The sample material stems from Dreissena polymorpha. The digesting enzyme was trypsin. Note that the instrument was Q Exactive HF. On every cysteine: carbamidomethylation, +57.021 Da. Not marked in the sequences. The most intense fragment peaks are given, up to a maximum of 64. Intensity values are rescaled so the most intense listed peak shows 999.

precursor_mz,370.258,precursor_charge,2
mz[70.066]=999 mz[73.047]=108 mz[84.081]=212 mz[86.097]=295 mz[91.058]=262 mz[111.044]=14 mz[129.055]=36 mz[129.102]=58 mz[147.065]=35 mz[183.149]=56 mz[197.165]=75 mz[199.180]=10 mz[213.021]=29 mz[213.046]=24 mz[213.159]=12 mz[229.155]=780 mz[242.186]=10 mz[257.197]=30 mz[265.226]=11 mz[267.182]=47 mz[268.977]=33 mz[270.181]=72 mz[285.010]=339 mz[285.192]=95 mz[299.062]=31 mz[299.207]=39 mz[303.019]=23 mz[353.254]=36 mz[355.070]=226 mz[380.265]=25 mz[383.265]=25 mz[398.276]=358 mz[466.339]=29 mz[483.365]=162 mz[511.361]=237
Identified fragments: 70.066: immonium P | 84.081: immonium K-17 | 86.097: immonium L/I | 213.159: int. VI | 229.155: y2 | 257.197: a3 | 267.182: b3-18 | 270.181: int. GVI | 285.192: b3 | 380.265: b4-18 | 383.265: int. GVII | 398.276: b4 | 483.365: a5 | 511.361: b5
ID: KGVIIPI - 0.95
Molecular formula: C36H66N8O8
Theoretical neutral mass: 738.5004 Da
Cleavages seen: 3 of 6
Protein: Mitochondria-eating protein C-terminal domain-containing protein (DPMN_105756, A0A9D4QHR6)
Protein positions: 157-163
Organism: Dreissena polymorpha
Residues whose order the peaks leave open: K1-V3, P6-I7